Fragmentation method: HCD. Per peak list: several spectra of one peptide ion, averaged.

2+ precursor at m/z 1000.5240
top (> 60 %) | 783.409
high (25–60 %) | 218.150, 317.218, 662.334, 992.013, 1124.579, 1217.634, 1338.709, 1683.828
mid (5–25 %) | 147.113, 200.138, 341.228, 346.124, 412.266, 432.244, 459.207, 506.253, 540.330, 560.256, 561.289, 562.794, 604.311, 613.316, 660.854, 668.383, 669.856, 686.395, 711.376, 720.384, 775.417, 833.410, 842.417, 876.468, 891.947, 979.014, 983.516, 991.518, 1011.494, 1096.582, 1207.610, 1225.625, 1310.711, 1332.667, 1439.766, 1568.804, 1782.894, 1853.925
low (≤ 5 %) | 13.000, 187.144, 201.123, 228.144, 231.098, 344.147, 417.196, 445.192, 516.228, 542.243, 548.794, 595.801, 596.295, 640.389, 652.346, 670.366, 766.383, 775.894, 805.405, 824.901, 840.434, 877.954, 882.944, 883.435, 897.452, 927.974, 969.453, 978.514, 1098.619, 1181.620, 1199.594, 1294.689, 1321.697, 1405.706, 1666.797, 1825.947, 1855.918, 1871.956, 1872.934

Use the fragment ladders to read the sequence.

Since the precursor at m/z 1000.5240 has charge 2+, its neutral mass is 1999.033 Da.

y series, reading in from the C-terminus, initial value water plus a proton (19.018):
y1 147.113: +128.095 = K
y2 218.150: +71.037 = A
y3 317.218: +99.068 = V
y4 432.244: +115.026 = D
y5 561.289: +129.045 = E
y6 662.334: +101.045 = T
y7 775.417: +113.083 = L/I
y8 876.468: +101.051 = T
y(n) 1217.634: +341.166 = unidentified residues
y(n) 1332.667: +115.033 = perhaps D
Intact peptide (MH+) less the final y ion: 667.37 = unidentified residues

The b ladder begins at 1.007 (a proton) and is read from the N-terminus:
b2 228.144: +227.137 = perhaps A + R, or L/I + N, or Q + V (order unknown)
b3 341.228: +113.084 = L/I
b4 412.266: +71.038 = A
b5 540.330: +128.064 = Q
b6 668.383: +128.053 = Q
b7 783.409: +115.026 = perhaps D
b8 840.434: +57.025 = G
b9 897.452: +57.018 = G
b10 1011.494: +114.042 = N
b11 1124.579: +113.085 = L/I
b12 1225.625: +101.046 = T
b13 1338.709: +113.084 = L/I
b14 1439.766: +101.057 = T
b15 1568.804: +129.038 = E
b16 1683.828: +115.024 = D
b17 1782.894: +99.066 = V
b18 1853.925: +71.031 = A
Going from the last b ion to the whole peptide (MH+ minus water): 128.11 = K

Combined: [227.137]LAQQ[115.026]GGNLTLTEDVAK. These steps give only the mass of each gap. Each L may be isoleucine.

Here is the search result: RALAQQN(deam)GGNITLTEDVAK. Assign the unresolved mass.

RA weighs 227.138, for the gap of 227.137.
N(deam) weighs 115.027, for the gap of 115.026.
Its calculated mass is 1999.033 Da, and the precursor gives 1999.033.

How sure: 99%
Explained peaks: 783.409 b(7), 1217.634 y(12), 218.150 y(2), 1683.828 b(16), 992.013 prec-NH3²⁺, 317.218 y(3), 1124.579 b(11), 1338.709 b(13), 662.334 y(6), 147.113 y(1), 604.311 b(12)-H2O²⁺, 668.383 b(6), 432.244 y(4), 1225.625 b(12), 991.518 prec-H2O²⁺, 842.417 b(16)²⁺, 613.316 b(12)²⁺, 346.124 int(TED), 1782.894 b(17), 561.289 y(5), 1568.804 b(15), 1011.494 b(10), 660.854 b(13)-H2O²⁺, 1853.925 b(18), 562.794 b(11)²⁺, 876.468 y(8), 775.417 y(7), 711.376 b(14)-H2O²⁺, 540.330 b(5), 1439.766 b(14), 459.207 int(LTED), 1096.582 a(11), 720.384 b(14)²⁺, 1332.667 y(13), 412.266 b(4), 833.410 b(16)-H2O²⁺, 1310.711 a(13), 200.138 y(2)-H2O, 341.228 b(3), 669.856 b(13)²⁺, 1207.610 b(12)-H2O, 506.253 b(10)²⁺, 891.947 b(17)²⁺, 840.434 b(8), 766.383 b(7)-NH3, 775.894 b(15)-H2O²⁺, 231.098 int(TE), 445.192 int(TEDV), 883.435 b(17)-NH3²⁺, 640.389 a(6), 897.452 b(9), 670.366 b(13)²⁺ M+1, 1666.797 b(16)-NH3, 228.144 b(2), 877.954 y(17)-H2O²⁺, 882.944 b(17)-H2O²⁺, 201.123 y(2)-NH3, 1825.947 a(18), 344.147 int(EDV)